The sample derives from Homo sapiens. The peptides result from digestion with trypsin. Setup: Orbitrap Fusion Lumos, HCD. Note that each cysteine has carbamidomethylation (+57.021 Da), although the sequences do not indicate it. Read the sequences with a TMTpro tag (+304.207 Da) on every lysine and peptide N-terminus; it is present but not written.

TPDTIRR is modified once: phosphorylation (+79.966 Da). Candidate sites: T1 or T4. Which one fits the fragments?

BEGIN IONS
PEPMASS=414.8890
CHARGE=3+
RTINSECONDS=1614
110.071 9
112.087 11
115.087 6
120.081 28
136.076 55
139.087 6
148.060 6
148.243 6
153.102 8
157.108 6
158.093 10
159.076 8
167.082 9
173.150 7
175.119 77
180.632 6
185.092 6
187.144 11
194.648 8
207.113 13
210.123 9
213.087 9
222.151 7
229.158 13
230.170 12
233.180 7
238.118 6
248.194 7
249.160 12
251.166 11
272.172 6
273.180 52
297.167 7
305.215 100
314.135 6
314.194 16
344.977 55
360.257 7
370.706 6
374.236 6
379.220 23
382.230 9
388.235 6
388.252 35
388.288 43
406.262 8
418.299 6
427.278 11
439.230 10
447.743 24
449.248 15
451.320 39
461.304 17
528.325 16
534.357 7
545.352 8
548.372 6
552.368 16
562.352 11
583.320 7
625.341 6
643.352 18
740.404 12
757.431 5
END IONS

T1 bears the modification, and the peptide is T[Phospho]PDTIRR. A modification at T1 accounts for y4++ at 273.180, y6++ at 379.220 and y4 at 545.352, whereas one at T4 does not.

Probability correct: 98%
Fragment matches:
m/z 305.22: cleaved tag
m/z 175.12: y1
m/z 273.18: y4++
m/z 379.22: y6++
m/z 643.35: y5-NH3
m/z 314.19: y2-NH3
m/z 528.33: y4-NH3
m/z 740.40: y6-NH3
m/z 112.09: imm(R-NH3)
m/z 427.28: y3-NH3
m/z 158.09: y1-NH3
m/z 382.23: precursor-H3PO4+++
m/z 545.35: y4
m/z 583.32: internal PDTIR
m/z 314.14: internal PDT
m/z 157.11: y1-H2O
m/z 370.71: y6-NH3++
m/z 757.43: y6